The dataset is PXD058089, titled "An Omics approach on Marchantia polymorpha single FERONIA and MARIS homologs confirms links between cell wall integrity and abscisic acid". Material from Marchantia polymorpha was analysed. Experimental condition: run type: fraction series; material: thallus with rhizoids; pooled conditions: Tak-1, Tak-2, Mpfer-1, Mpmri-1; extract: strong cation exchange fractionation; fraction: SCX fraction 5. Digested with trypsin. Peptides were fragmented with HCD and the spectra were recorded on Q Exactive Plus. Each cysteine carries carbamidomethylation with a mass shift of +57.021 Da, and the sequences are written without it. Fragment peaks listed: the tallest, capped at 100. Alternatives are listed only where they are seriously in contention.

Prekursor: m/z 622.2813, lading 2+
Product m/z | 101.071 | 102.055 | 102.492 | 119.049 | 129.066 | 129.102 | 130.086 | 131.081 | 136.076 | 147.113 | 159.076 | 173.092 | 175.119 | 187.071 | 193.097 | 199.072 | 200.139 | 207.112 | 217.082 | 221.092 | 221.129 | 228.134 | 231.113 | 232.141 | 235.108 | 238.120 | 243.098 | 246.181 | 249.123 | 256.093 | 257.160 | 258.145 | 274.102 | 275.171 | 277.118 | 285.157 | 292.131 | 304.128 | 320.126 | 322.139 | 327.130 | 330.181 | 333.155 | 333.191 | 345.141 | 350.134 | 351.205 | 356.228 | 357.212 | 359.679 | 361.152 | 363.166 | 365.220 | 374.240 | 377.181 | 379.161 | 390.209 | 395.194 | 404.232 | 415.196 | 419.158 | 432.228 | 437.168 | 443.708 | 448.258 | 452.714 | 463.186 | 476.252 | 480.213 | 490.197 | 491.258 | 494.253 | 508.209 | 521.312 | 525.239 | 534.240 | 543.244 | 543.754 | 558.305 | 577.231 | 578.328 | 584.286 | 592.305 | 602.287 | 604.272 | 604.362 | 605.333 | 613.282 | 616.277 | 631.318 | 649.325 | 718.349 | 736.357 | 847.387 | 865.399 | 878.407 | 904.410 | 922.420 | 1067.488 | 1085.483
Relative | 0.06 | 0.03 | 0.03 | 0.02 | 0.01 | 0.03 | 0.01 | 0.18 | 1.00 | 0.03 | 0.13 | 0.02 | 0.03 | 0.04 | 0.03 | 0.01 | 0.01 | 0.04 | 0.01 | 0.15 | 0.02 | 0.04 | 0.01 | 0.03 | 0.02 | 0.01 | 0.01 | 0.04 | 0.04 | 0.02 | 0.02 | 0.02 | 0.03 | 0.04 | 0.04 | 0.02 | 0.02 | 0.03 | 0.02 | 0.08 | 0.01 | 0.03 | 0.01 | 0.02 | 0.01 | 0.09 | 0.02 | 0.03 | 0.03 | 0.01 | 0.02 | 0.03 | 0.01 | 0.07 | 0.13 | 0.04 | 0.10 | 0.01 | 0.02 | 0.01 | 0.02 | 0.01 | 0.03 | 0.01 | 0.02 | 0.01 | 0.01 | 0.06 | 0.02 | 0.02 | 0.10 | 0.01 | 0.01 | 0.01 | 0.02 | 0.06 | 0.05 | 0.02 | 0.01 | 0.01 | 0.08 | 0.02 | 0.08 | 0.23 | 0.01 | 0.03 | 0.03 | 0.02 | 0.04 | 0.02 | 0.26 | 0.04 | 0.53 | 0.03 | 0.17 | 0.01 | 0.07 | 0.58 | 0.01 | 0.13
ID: SAYGESGTTGTGR
How sure: secure, 99%
PTMs: none; Molecular formula: C49H78N16O22; Monoisotopic mass: 1242.5477 Da; Error: +0.3 ppm; Bond coverage: 11 of 12; Protein's organism: Marchantia polymorpha
Assigned peaks: imm E 102.055 | a2 131.081 | imm Y 136.076 | b2 159.076 | y1 175.119 | internal-GE 187.071 | internal-YG-28 193.097 | internal-ES-18 199.072 | internal-AY-28 207.112 | internal-ES 217.082 | internal-YG 221.092 | y2 232.141 | internal-AY 235.108 | internal-GES-18 256.093 | internal-GES 274.102 | internal-AYG 292.131 | b3-18 304.128 | b3 322.139 | y3 333.191 | internal-YGE 350.134 | y8-18^2 359.679 | b4-18 361.152 | b4 379.161 | y4 390.209 | internal-YGES 437.168 | y10-18^2 452.714 | b5-18 490.197 | y5 491.258 | b5 508.209 | y11-18^2 534.240 | y11^2 543.244 | y6 592.305 | y7-18 631.318 | y7 649.325 | y8-18 718.349 | y8 736.357 | y9-18 847.387 | y9 865.399 | y10-18 904.410 | y10 922.420 | y11 1085.483